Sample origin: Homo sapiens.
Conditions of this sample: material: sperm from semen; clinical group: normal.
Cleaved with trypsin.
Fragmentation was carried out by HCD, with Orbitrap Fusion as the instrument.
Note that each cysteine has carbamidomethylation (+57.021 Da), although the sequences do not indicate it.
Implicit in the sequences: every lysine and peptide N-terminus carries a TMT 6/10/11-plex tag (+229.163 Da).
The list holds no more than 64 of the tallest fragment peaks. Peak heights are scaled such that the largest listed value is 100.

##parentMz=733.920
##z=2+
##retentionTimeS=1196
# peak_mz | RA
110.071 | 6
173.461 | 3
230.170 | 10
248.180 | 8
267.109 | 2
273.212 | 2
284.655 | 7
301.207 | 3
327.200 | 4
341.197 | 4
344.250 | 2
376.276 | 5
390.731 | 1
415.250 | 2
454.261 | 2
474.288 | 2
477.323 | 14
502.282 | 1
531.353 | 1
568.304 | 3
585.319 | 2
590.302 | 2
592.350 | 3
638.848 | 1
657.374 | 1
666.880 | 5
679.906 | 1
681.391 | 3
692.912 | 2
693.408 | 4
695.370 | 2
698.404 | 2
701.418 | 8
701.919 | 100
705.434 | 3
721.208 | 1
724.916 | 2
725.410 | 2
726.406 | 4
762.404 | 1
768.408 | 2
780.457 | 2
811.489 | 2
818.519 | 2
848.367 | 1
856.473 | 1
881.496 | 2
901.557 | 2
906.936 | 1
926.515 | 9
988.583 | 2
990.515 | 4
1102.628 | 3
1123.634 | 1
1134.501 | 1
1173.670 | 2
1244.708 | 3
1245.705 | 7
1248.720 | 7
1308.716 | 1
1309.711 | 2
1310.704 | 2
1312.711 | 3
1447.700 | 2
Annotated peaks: 376.276 y(1), 477.323 y(2), 592.350 y(3), 705.434 y(4), 818.519 y(5), 301.207 b(1), 415.250 b(2), 502.282 b(3), 762.404 b(5), 990.515 b(7), 901.557 y(6)-64, 988.583 y(7)-64, 1102.628 y(8)-64, 585.319 b(4)-64, 698.404 b(5)-64, 811.489 b(6)-64, 926.515 b(7)-64, 273.212 a(1), 474.288 a(3), 701.919 parent-64^2+, 724.916 parent-18^2+, 725.410 parent-17^2+, 230.170 intact tag
Ranked matches:
  ANSM(+15.99)LLDTK [0.99]
PTMs: oxidation on M4
Formula: C57[13C]8H113N13[15N]2O20S
Theoretical neutral mass: 1465.8216 Da
Intensity explained: 60%
Bonds covered: 8 of 8
Source protein: Tektin-2 (TEKT2, Q9UIF3)
Position in protein: 381-389
Taxon: Homo sapiens